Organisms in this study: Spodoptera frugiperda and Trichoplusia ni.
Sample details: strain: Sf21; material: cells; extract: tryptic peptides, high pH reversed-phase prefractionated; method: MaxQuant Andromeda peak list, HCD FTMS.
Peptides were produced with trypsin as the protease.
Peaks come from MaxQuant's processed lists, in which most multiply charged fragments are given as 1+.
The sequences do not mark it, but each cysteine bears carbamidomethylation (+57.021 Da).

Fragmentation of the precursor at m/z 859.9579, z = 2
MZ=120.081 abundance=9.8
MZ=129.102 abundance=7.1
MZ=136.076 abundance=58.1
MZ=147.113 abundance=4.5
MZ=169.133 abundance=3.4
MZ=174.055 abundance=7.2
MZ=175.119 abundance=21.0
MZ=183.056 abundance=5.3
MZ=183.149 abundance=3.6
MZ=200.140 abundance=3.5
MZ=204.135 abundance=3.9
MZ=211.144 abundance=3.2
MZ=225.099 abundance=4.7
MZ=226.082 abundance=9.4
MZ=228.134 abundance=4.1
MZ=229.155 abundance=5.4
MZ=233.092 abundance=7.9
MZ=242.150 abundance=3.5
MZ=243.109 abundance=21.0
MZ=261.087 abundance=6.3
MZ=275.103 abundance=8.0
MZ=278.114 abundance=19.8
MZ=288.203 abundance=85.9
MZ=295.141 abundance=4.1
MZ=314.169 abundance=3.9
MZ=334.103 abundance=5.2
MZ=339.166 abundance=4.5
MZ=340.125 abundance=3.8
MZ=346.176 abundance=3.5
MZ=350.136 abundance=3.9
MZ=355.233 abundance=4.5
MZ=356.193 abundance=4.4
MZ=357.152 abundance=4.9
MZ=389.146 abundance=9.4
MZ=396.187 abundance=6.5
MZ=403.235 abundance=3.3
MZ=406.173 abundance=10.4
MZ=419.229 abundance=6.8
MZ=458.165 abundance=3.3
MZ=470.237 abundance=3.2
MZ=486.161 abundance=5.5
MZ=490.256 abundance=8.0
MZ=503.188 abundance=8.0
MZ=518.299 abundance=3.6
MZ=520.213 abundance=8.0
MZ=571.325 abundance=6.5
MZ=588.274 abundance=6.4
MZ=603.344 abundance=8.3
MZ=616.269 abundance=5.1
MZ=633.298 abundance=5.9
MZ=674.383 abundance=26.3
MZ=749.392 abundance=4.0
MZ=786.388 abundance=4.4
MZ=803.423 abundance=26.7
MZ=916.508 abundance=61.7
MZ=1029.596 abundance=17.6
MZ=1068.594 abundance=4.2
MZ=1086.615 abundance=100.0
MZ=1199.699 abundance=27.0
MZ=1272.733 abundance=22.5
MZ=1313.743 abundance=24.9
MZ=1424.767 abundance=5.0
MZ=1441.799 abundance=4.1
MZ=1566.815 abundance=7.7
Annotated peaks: 175.12 [y1 +R], 288.20 [y2 +L], 403.24 [y3 +D], 603.34 [y5 +LS], 674.38 [y6 +A], 803.42 [y7 +E], 916.51 [y8 +L], 1029.60 [y9 +I], 1086.62 [y10 +G], 1199.70 [y11 +L], 1313.74 [y12 +N], 1441.80 [y13 +Q], 278.11 [b2 +YN], 406.17 [b3 +Q], 520.21 [b4 +N], 633.30 [b5 +L], 1068.59 [y10-H2O], 1424.77 [y13-NH3], 261.09 [b2-NH3], 389.15 [b3-NH3], 503.19 [b4-NH3], 616.27 [b5-NH3], 200.14 [int. NL-CO], 228.13 [int. NL], 243.11 [int. NQ], 314.17 [int. LEA], 356.19 [int. QNL], 357.15 [int. NQN], 470.24 [int. NQNL], 136.08 [Imm-Y]
What it could be: {"YNQNLGILEALSDLR": "almost certain, 99%"}
Elemental formula: C75H123N21O25
Monoisotopic mass: 1717.8999 Da
Share of listed intensity explained: 75%
Residues the ladder does not order: Y1-N2, L11-S12